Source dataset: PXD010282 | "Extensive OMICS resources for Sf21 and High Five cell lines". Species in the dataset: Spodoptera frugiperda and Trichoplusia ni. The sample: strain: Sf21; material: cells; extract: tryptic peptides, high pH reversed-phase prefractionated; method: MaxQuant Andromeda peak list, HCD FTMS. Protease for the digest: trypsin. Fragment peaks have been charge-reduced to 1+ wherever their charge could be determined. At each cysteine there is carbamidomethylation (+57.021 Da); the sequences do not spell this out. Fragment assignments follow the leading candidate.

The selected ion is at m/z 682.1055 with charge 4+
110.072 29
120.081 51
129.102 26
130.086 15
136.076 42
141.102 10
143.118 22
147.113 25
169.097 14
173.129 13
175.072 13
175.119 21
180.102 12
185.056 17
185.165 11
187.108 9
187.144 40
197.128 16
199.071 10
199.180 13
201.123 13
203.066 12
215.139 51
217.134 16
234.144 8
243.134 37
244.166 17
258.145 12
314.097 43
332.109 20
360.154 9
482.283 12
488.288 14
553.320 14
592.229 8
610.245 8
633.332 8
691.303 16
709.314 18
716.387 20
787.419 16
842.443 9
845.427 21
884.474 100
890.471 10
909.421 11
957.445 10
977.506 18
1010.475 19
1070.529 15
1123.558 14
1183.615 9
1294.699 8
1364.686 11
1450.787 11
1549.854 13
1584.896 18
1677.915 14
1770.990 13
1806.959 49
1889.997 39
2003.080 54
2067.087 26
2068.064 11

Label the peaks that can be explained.
y(1)+ +R = 175.119, y(4)+ +HGL = 482.283, y(5)+ +A = 553.320, y(6)+ +Y = 716.387, y(7)+ +A = 787.419, y(8)+ +P = 884.474, y(12)+ = 1294.699, y(13)+ +R = 1450.787, y(14)+ +V = 1549.854, y(15)+ +Q = 1677.915, y(16)+ +E = 1806.959, y(17)++ +M(ox) = 977.506, y(18)+ +L = 2067.087, b(2)+ +DS = 203.066, b(3)+ +E = 332.109, y(17)-CH4SO+ = 1889.997, y(18)-CH4SO+ = 2003.080, b(2)-H2O+ = 185.056, b(3)-H2O+ = 314.097, a(2)+ = 175.072, immonium H = 110.072, immonium Y = 136.076

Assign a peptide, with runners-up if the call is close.
  DSELTILM(ox)EQVRPEALPAYAHGLR [high]

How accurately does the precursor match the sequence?
theoretical_mz=682.1049; error=+0.9 ppm.

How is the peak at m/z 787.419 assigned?
m/z 787.419 is y(7)+: the last 7 residues (AYAHGLR), charge 1+.